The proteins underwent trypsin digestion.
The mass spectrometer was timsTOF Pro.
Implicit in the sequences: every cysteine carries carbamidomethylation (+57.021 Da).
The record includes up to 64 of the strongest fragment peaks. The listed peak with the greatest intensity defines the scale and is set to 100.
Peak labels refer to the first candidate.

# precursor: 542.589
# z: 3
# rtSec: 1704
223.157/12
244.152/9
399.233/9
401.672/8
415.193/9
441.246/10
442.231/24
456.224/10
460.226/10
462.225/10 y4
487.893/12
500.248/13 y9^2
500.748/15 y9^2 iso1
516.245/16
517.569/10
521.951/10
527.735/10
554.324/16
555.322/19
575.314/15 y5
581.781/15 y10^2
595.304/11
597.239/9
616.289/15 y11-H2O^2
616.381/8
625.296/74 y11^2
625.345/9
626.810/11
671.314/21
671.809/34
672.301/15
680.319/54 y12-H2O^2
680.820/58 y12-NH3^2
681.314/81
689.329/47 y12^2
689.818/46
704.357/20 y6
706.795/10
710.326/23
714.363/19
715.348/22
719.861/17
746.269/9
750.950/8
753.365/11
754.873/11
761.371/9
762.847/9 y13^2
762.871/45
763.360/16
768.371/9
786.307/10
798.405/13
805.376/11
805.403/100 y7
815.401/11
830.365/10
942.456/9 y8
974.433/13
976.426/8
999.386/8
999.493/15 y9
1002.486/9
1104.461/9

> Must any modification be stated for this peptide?
Modifications to report: none.

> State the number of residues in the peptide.
Residues: 14.

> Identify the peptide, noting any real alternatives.
TFQSYGHTELDTAR, 0.99

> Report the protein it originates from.
NADP-dependent oxidoreductase domain-containing protein (JYZ213_LOCUS43599, A0A818PIP4, Adineta steineri), residues 38 to 51; the same sequence is also encoded elsewhere (other genes: 5).